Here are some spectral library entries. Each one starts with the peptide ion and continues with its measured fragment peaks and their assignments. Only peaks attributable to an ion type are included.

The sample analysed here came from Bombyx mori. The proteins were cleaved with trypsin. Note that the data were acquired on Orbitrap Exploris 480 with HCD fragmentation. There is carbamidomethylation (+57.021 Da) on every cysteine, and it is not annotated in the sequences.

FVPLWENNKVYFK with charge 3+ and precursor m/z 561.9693
159.092	39	immonium W
219.150	100	a2
247.145	15	b2
294.182	25	y2
397.224	7	internal PLW
457.246	22	y3
556.312	11	y4
605.802	8	y9-NH3 2+
614.312	16	y9 2+
670.857	11	y10 2+
719.384	8	y11 2+
912.497	14	y7
1041.536	17	y8
1227.620	18	y9
How sure: very strong